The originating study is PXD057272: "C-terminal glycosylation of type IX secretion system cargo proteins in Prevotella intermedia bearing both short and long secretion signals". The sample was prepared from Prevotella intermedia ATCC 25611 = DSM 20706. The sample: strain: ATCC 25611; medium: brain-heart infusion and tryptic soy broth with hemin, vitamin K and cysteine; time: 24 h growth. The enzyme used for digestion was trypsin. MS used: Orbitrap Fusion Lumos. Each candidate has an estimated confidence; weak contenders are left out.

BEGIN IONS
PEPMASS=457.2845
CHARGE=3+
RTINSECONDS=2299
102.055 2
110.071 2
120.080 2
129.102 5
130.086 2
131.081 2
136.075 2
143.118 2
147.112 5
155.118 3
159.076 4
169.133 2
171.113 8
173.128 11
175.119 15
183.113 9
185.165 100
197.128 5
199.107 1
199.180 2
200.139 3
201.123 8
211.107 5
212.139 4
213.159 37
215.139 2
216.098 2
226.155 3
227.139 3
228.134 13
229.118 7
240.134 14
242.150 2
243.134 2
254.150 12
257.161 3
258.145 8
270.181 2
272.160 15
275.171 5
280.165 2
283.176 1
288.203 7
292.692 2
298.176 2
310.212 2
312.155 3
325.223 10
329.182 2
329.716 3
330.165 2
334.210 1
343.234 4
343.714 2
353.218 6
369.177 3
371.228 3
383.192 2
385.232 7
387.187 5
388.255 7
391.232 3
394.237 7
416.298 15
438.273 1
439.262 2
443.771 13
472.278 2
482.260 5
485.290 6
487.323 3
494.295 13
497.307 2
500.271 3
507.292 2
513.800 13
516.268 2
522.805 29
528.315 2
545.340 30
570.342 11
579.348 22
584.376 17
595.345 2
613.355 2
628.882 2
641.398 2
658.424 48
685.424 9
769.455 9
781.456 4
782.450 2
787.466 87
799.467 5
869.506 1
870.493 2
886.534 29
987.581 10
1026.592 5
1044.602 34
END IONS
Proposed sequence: IVLGTVEIEKLR
Confidence: confident, 99%
Lower-ranked matches: n/a
Modified residues: none
Calculated monoisotopic mass: 1368.8341 Da
Fragment ions: 175.119 [y1+]; 288.203 [y2+]; 416.298 [y3+]; 545.340 [y4+]; 658.424 [y5+]; 329.716 [y5++]; 787.466 [y6+]; 394.237 [y6++]; 886.534 [y7+]; 443.771 [y7++]; 987.581 [y8+]; 494.295 [y8++]; 1044.602 [y9+]; 522.805 [y9++]; 579.348 [y10++]; 628.882 [y11++]; 213.159 [b2+]; 200.139 [y3-NH3++]; 528.315 [y4-NH3+]; 641.398 [y5-NH3+]; 769.455 [y6-H2O+]; 385.232 [y6-H2O++]; 869.506 [y7-NH3+]; 485.290 [y8-H2O++]; 1026.592 [y9-H2O+]; 513.800 [y9-H2O++]; 570.342 [y10-H2O++]; 185.165 [a2+]; 685.424 [parent++]; 131.081 [internal GT-CO]; 143.118 [internal LG-CO]; 159.076 [internal GT]; 171.113 [internal LG]; 173.128 [internal TV-CO]; 183.113 [internal TV-H2O]; 201.123 [internal TV]; 211.107 [internal VE-H2O]; 215.139 [internal EI-CO]; 229.118 [internal VE]; 240.134 [internal EK-H2O]; 243.134 [internal EI]; 254.150 [internal LGT-H2O]; 258.145 [internal EK]; 270.181 [internal VLG]; 272.160 [internal LGT]; 312.155 [internal TVE-H2O]; 330.165 [internal TVE]; 353.218 [internal IEK-H2O]; 371.228 [internal IEK]; 387.187 [internal GTVE]; 500.271 [internal EIEK]; 102.055 [E immonium]